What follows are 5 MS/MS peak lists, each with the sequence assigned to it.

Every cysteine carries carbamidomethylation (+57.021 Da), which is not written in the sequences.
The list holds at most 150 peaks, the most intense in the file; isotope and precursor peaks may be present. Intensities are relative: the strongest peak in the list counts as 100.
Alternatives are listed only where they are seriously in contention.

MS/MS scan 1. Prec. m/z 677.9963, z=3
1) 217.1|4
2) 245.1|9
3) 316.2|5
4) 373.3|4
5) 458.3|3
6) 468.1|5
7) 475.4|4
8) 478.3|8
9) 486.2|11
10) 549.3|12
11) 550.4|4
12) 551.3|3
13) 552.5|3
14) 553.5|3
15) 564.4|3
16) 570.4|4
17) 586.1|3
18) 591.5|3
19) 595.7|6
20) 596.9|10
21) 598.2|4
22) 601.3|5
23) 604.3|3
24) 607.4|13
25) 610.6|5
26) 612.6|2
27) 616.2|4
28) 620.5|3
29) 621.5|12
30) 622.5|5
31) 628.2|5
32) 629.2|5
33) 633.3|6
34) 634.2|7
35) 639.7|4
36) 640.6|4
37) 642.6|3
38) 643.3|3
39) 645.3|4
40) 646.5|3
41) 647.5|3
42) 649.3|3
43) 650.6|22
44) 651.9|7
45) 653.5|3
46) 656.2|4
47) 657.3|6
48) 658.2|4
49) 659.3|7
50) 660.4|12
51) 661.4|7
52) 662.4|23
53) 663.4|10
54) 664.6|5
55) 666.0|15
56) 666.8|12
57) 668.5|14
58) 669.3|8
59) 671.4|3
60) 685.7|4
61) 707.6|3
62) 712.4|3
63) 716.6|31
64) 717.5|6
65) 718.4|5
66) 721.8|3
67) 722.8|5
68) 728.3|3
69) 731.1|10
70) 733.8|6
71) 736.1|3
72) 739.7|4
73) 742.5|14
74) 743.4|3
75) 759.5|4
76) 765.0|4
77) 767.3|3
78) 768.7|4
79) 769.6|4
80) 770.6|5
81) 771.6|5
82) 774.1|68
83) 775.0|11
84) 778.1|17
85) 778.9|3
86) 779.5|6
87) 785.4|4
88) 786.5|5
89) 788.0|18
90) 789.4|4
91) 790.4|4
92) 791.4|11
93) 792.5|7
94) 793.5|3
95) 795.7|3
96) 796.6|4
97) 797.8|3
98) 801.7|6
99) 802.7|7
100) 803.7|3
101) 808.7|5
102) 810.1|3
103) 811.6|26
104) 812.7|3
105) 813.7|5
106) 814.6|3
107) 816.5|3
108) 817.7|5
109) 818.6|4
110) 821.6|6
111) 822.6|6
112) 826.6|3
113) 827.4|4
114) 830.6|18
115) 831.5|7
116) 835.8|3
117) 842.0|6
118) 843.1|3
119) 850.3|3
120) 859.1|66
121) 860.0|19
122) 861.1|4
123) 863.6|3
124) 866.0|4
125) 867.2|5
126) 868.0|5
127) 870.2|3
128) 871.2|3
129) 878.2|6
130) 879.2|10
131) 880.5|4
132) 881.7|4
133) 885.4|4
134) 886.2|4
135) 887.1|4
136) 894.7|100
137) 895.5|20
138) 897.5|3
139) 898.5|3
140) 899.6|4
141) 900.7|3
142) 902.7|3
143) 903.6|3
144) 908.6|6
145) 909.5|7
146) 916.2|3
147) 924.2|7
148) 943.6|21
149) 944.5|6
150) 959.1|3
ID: DEAGIDPDNKWELASMLK (99%)
Peak annotations: y5+ 549.3; y6+ 662.4; y7+ 791.4; y12++ 716.6; y13++ 774.1; y14++ 830.6; y15++ 859.1; y16++ 894.7; y16+++ 596.9; b2+ 245.1; b5+ 486.2; b11++ 621.5; b13++ 742.5; b14++ 778.1; b17++ 943.6; y5+ isotope 550.4; y6+ isotope 663.4

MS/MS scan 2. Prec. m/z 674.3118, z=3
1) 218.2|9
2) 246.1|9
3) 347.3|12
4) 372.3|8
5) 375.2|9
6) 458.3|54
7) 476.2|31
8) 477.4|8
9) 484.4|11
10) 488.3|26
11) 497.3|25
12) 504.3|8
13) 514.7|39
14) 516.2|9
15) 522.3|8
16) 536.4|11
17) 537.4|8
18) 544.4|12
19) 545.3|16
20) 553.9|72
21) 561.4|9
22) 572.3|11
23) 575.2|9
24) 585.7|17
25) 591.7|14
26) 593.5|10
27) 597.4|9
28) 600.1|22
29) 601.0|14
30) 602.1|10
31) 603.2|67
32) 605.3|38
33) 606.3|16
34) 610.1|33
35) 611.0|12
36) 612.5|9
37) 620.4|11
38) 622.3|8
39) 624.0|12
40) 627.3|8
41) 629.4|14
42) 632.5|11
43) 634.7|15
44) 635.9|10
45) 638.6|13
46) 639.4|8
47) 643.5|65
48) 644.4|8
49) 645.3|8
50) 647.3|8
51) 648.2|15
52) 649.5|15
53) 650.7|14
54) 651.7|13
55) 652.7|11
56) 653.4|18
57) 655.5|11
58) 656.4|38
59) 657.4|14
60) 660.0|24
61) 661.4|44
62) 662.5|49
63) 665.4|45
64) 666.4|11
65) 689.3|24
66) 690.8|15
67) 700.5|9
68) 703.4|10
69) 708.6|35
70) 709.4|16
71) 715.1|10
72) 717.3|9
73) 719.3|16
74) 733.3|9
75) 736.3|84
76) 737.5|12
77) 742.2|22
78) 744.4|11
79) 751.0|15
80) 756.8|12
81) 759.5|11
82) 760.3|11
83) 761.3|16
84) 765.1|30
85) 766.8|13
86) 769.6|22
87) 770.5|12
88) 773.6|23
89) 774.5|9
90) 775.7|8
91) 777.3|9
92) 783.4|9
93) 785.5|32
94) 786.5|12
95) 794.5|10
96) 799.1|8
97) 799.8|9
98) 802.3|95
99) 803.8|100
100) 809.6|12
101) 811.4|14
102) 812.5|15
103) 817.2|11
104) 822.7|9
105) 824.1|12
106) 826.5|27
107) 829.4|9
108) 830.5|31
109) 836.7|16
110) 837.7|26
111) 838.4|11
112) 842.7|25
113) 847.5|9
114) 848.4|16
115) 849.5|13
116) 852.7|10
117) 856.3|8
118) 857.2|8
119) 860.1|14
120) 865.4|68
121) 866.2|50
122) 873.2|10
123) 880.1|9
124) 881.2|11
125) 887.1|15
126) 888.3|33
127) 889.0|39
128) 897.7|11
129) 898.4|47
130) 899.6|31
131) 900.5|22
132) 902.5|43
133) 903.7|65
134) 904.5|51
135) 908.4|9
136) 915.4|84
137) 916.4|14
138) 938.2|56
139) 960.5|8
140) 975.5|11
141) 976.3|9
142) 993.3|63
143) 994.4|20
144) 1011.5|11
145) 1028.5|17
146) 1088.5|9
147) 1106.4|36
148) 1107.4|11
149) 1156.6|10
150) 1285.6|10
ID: NMEEANIILQEMEEEAK (99%)
Peak annotations: y2+ 218.2; y3+ 347.3; y4+ 476.2; y5+ 605.3; y6+ 736.3; y7+ 865.4; y8+ 993.3; y8++ 497.3; y9+ 1106.4; y9++ 553.9; y10++ 610.1; y13++ 759.5; y14++ 824.1; y15++ 888.3; b2+ 246.1; b3+ 375.2; b5+ 575.2; b6+ 689.3; b7+ 802.3; b8+ 915.4; b8++ 458.3; b9+ 1028.5; b9++ 514.7; b10+ 1156.6; b11+ 1285.6; b11++ 643.5; b13++ 773.6; b15++ 902.5; b16++ 938.2; y6-NH3+ 719.3; y4+ isotope 477.4; y5+ isotope 606.3; y6+ isotope 737.5; b8+ isotope 916.4; y8+ isotope 994.4; y9+ isotope 1107.4

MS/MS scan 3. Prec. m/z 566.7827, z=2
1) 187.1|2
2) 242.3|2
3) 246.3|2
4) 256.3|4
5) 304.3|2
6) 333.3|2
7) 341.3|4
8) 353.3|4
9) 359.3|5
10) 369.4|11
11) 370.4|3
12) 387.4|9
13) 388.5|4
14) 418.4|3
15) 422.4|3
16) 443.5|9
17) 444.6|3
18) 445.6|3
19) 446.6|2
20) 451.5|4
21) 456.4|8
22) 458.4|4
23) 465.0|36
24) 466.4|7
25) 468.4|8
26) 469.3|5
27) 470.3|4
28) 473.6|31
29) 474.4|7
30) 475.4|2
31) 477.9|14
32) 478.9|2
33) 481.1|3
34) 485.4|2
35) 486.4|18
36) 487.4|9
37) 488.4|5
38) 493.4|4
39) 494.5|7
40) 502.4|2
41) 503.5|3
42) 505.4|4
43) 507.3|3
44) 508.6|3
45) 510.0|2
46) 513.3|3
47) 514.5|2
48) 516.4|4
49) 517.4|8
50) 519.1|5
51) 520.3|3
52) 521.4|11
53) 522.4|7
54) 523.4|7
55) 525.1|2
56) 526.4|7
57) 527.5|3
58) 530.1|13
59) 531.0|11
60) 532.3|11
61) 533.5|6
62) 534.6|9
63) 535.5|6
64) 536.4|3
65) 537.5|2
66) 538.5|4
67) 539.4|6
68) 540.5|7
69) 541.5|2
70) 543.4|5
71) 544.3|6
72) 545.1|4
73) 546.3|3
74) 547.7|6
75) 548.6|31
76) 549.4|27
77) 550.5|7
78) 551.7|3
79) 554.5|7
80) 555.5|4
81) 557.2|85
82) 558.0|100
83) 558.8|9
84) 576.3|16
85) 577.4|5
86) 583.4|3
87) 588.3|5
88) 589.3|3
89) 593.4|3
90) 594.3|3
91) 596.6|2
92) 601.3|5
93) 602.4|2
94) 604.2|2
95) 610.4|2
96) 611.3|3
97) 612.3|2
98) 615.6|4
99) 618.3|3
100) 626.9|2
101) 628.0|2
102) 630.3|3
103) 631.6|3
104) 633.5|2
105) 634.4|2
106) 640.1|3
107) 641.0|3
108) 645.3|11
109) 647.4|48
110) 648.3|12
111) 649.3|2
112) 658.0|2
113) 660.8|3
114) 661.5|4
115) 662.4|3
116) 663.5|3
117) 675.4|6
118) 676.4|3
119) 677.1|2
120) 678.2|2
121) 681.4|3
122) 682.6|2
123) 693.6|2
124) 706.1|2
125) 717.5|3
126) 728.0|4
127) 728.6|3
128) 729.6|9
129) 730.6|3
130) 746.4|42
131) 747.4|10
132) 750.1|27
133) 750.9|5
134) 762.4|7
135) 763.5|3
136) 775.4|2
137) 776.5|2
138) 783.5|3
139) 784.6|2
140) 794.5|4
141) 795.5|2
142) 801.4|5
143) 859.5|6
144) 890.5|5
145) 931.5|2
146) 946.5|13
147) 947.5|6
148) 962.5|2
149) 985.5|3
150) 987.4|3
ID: VSSLVDNNER (99%)
Peak annotations: y2+ 304.3; y4+ 532.3; y5+ 647.4; y6+ 746.4; y7+ 859.5; y8+ 946.5; y8++ 473.6; y9++ 517.4; b2+ 187.1; b4+ 387.4; b5+ 486.4; b6+ 601.3; y8-H2O++ 465.0; b4-H2O+ 369.4; b5-H2O+ 468.4; b6-H2O+ 583.4; a4+ 359.3; parent-H2O++ 558.0; b4-H2O+ isotope 370.4; b6+ isotope 602.4; y5+ isotope 648.3; y6+ isotope 747.4; y8+ isotope 947.5

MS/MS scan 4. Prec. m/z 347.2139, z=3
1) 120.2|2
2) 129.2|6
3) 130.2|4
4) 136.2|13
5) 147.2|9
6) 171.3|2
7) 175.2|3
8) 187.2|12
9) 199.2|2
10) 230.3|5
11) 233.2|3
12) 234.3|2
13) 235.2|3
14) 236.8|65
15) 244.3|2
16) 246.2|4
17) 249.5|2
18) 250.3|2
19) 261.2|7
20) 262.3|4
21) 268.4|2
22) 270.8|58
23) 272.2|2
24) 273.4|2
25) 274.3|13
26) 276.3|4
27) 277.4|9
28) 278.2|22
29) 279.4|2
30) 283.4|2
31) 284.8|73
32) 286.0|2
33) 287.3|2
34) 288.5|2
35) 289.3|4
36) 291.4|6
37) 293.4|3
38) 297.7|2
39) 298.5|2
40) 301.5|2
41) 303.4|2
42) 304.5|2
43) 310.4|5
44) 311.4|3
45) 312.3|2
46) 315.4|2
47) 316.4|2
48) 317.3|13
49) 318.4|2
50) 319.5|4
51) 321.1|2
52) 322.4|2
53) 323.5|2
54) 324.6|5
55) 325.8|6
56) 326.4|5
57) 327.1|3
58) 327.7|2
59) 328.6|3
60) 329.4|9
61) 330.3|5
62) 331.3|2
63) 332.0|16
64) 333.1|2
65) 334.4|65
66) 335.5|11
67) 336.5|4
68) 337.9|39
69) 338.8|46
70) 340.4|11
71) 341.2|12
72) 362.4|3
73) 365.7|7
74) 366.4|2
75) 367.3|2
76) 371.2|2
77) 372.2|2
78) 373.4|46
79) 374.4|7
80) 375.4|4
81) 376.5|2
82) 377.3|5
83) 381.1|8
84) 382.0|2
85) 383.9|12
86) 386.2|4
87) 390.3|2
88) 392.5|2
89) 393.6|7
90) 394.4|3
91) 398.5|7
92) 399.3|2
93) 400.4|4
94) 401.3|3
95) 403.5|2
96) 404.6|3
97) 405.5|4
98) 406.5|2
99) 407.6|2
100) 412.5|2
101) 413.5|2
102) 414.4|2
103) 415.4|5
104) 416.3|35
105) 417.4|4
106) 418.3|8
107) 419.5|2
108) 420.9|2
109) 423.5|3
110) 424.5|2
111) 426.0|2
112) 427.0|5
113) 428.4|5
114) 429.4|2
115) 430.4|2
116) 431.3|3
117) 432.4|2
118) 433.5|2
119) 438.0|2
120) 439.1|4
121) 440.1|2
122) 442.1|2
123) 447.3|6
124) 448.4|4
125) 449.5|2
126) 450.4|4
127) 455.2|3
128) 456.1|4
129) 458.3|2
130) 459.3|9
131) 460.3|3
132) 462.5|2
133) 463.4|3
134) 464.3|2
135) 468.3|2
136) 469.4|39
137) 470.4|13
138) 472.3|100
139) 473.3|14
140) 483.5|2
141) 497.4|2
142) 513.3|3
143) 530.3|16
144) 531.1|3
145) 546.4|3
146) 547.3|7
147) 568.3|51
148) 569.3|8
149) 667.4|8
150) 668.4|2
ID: KQDPVVVVR (99%)
Peak annotations: y1+ 175.2; y2+ 274.3; y3+ 373.4; y4+ 472.3; y4++ 236.8; b3+ 372.2; b4+ 469.4; b5+ 568.3; b5++ 284.8; b6++ 334.4; y3+ isotope 374.4; b4+ isotope 470.4; y4+ isotope 473.3; b5+ isotope 569.3

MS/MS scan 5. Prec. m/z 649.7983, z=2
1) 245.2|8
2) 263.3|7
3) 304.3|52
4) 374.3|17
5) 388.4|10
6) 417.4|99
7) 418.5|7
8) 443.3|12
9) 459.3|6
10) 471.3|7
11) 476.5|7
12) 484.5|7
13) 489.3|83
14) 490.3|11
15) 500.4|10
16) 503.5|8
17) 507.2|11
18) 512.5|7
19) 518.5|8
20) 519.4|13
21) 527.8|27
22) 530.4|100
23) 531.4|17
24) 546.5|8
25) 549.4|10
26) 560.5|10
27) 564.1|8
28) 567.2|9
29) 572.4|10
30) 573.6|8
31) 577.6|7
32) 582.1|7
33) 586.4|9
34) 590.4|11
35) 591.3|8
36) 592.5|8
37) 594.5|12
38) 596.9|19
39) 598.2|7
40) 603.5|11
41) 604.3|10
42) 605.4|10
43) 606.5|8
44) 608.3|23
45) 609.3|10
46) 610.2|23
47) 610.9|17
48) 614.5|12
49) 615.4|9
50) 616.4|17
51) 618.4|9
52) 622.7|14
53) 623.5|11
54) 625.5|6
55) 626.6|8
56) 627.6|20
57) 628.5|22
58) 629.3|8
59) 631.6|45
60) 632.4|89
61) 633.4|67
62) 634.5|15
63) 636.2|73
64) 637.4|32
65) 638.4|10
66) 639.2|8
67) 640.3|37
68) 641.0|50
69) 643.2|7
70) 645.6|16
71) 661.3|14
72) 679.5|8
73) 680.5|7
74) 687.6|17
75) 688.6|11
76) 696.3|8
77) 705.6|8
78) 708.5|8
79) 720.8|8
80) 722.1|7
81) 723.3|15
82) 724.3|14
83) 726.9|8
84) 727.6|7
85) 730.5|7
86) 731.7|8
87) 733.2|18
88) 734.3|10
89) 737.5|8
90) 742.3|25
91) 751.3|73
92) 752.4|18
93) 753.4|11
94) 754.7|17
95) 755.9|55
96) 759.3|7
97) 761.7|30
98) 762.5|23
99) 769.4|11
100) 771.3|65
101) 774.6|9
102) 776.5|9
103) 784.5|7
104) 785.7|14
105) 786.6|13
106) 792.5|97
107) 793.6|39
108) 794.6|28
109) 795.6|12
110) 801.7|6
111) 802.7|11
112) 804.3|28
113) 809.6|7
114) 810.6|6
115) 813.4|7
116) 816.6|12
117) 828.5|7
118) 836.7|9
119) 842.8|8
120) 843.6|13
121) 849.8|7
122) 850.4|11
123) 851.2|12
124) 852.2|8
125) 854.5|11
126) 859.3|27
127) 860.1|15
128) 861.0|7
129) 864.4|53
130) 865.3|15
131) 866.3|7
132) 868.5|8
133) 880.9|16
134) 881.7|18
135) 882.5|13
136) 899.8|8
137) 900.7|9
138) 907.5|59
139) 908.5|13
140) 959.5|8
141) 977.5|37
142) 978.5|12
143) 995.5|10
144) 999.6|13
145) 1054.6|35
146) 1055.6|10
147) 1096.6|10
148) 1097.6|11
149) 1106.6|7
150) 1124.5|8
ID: EDFDFDLLER (99%)
Peak annotations: y2+ 304.3; y3+ 417.4; y4+ 530.4; y6+ 792.5; y7+ 907.5; y8+ 1054.6; b2+ 245.2; b4+ 507.2; b6+ 769.4; b8+ 995.5; b9+ 1124.5; y4-H2O+ 512.5; b3-H2O+ 374.3; b4-H2O+ 489.3; b6-H2O+ 751.3; b7-H2O+ 864.4; b8-H2O+ 977.5; b9-H2O+ 1106.6; parent-H2O++ 641.0; y3+ isotope 418.5; b4-H2O+ isotope 490.3; y4+ isotope 531.4; b6-H2O+ isotope 752.4; y6+ isotope 793.6; b7-H2O+ isotope 865.3; y7+ isotope 908.5; b8-H2O+ isotope 978.5; y8+ isotope 1055.6

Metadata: Derived from Magallana gigas. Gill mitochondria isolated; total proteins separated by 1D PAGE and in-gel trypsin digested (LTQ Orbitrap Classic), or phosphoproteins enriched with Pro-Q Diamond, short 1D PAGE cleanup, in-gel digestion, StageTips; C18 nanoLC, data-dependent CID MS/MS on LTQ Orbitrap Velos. The enzyme used for digestion was trypsin. Fragment masses are of low resolution, good to about 0.5 m/z.